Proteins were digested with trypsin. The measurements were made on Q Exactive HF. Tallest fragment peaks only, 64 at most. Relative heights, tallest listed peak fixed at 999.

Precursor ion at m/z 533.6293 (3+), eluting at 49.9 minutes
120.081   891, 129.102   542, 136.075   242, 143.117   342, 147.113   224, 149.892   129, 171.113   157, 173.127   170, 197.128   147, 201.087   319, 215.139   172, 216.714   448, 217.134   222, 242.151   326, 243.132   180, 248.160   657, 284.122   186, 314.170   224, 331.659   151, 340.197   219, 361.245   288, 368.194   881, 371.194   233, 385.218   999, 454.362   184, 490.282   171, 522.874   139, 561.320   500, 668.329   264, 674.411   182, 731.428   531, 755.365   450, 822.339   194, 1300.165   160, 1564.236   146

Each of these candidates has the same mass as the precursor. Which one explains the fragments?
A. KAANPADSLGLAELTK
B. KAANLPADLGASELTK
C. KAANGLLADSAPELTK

A fits best.

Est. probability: 99%
Peaks accounted for:
y1	147.113
y2	248.160
y3	361.245
y4	490.282
y5	561.320
y6	674.411
y7	731.428
b4	385.218
b7	668.329
b8	755.365
y1-H2O	129.102
b4-NH3	368.194
int LG-CO	143.117
int LG	171.113
int LT-H2O	197.128
int AE	201.087
int LT	215.139
int GLA	242.151
int EL	243.132
int PAD	284.122
int LAE	314.170
int GLAE	371.194